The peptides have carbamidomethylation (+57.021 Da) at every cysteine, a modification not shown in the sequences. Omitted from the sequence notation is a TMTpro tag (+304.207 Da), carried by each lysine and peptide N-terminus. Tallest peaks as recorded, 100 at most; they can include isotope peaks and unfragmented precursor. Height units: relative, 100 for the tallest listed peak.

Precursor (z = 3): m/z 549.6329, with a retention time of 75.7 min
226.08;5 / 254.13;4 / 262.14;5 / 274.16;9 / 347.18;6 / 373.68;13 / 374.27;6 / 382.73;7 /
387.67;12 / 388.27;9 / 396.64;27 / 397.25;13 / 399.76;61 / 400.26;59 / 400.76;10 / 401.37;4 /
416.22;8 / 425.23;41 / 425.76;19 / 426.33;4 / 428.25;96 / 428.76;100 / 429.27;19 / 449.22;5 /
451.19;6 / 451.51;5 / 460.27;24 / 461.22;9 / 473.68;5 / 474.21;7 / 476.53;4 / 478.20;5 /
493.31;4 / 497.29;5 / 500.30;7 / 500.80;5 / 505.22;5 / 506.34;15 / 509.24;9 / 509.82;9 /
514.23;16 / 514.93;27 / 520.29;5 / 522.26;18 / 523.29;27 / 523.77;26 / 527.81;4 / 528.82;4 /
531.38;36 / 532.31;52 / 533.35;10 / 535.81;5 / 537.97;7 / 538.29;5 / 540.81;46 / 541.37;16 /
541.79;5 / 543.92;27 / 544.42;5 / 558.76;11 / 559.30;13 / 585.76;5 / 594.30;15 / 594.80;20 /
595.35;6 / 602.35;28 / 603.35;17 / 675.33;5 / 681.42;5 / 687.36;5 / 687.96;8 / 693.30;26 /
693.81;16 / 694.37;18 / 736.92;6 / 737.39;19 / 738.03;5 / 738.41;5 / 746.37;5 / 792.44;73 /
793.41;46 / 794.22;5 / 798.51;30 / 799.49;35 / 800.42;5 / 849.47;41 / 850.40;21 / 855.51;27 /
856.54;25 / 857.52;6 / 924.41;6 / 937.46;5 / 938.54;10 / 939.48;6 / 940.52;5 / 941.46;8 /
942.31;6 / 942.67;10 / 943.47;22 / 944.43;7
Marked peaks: y2 274.16; y3 460.27; y4 531.38; y5 602.35; y7 798.51; y7++ 399.76; y8 855.51; y8++ 428.25; y10++ 506.34; b4 693.30; b5 792.44; b6 849.47; b6++ 425.23; b8++ 523.29; b9++ 558.76; b10++ 594.80; b11++ 687.36; b12++ 736.92; b4-H2O 675.33; b6-H2O++ 416.22; a2 493.31; prec-H2O+++ 543.92; y3 13C 461.22; b5 13C 793.41; b6 13C 850.40
Likeliest peptide: SEDGVGPVAAWVR
Probability: 99%
Calculated mass: 1645.8749 Da
Precursor mass error: +1.2 ppm
Explained intensity: 42%
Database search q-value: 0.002
From protein: Urease accessory protein UreG (ureG, A0A291Q0X2)
Species: Streptomyces formicae
Residues the ladder does not order: S1-D3, P7-V8

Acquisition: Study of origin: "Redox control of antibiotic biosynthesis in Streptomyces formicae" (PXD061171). The analysed material came from Streptomyces formicae. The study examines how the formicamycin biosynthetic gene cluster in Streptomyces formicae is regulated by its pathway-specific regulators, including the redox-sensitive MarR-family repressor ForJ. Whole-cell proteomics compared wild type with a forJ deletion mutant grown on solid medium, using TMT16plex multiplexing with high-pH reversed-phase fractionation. Sample details: material: whole-cell biomass; medium: SFM agar; time: 5 days growth. Proteolysis was carried out with trypsin. Peptides were fragmented with CID and the spectra were recorded on Orbitrap Eclipse. Fragment masses are of low resolution, good to about 0.5 m/z.